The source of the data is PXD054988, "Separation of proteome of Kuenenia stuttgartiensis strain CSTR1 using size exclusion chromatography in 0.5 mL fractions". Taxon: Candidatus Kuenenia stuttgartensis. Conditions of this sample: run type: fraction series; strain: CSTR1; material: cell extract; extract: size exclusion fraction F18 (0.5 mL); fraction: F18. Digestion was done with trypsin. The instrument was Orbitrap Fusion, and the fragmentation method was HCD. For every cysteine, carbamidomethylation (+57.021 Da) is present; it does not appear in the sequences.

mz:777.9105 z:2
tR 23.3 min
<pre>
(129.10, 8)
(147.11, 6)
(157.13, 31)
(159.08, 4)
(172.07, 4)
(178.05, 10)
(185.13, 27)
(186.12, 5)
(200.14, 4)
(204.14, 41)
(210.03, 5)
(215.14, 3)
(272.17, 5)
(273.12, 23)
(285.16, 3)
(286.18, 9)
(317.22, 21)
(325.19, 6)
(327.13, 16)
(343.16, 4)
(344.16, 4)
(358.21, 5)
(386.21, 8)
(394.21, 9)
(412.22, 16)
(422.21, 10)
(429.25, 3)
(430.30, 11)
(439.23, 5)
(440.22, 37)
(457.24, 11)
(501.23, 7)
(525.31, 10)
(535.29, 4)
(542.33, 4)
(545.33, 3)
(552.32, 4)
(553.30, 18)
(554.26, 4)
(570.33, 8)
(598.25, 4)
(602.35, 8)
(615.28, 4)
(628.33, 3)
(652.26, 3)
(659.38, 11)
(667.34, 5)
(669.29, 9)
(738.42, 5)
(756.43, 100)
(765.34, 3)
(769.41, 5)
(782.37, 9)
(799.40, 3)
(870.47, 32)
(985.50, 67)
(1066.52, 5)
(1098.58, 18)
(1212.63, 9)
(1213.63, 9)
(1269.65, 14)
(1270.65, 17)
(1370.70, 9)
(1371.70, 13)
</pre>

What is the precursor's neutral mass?
First m/z − 1.00728, then × 2: 1553.806 Da.

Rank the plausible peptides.
ALTGNIDNPGGDIIGK 99%

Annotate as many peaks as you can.
147.11 (y1), 204.14 (y2), 317.22 (y3), 430.30 (y4), 545.33 (y5), 602.35 (y6), 659.38 (y7), 756.43 (y8), 870.47 (y9), 985.50 (y10), 1098.58 (y11), 1212.63 (y12), 1269.65 (y13), 1370.70 (y14), 185.13 (b2), 286.18 (b3), 457.24 (b5), 570.33 (b6), 799.40 (b8), 129.10 (y1-18), 186.12 (y2-18), 738.42 (y8-18), 325.19 (b4-18), 439.23 (b5-18), 440.22 (b5-17), 552.32 (b6-18), 553.30 (b6-17), 667.34 (b7-18), 782.37 (b8-17), 157.13 (a2), 429.25 (a5), 542.33 (a6), 159.08 (internal TG), 172.07 (internal GN), 215.14 (internal LT), 273.12 (internal TGN), 285.16 (internal GNI), 327.13 (internal DNP), 343.16 (internal NID), 386.21 (internal LTGN), 1213.63 (y12 13C), 1270.65 (y13 13C), 1371.70 (y14 13C)

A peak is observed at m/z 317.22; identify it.
The ion y3 gives the peak at m/z 317.22; it corresponds to the last 3 residues (IGK), charge 1+.

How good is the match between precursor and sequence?
Theoretical m/z 777.9097; mass error +1.0 ppm.